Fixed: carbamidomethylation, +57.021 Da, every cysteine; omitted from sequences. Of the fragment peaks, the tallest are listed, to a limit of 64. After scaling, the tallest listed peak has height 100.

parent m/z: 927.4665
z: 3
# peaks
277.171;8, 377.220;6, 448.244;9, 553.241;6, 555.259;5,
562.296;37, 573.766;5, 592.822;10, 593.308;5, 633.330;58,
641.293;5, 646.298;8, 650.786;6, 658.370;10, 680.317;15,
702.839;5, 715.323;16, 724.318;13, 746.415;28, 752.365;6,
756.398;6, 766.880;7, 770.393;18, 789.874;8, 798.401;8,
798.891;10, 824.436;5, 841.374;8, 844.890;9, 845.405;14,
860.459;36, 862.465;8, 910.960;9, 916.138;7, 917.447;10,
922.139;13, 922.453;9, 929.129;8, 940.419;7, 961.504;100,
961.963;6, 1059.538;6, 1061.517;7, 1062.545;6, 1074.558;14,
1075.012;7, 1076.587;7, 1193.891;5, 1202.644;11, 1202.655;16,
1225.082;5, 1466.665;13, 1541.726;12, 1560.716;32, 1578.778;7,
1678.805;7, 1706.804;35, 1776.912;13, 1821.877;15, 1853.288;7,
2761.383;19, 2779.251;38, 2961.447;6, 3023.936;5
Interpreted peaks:
377.220  y(3) +TTR
448.244  y(4) +A
562.296  y(5) +N
633.330  y(6) +A
746.415  y(7) +I
860.459  y(8) +N
961.504  y(9) +T
1202.644  y(11) +QI
658.370  y(12)(2+) +L
1062.545  y(20)(2+)
770.393  b(7)
917.447  b(8) +F
646.298  b(12)(2+)
789.874  b(15)(2+) +SSL
1706.804  b(16) +Q
592.822  y(11)-H2O(2+)
593.308  y(11)-NH3(2+)
752.365  b(7)-H2O
724.318  b(14)-H2O(2+)
1560.716  b(15)-H2O
844.890  b(16)-H2O(2+)
845.405  b(16)-NH3(2+)
1678.805  a(16)
Matches:
#1 FAAEHTIFASN[Deamidated]TSSLQITNIANATTR (prob. 0.90)
Error: -0.0 ppm; Matched intensity: 55%; Cleavages seen: 14 of 25; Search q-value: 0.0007; Protein: Hydroxyacyl-coenzyme A dehydrogenase, mitochondrial (Hadh, Q61425)

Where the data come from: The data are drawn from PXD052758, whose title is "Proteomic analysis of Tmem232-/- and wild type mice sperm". Organism(s): Mus musculus. Recorded for this sample: material: sperm from caudal epididymis; time: 8 weeks old; multiplexed genotypes: Tmem232 knockout and wild type. Cleavage enzyme: trypsin. MS used: timsTOF Pro. Note that fragments of known charge are reported as if singly charged.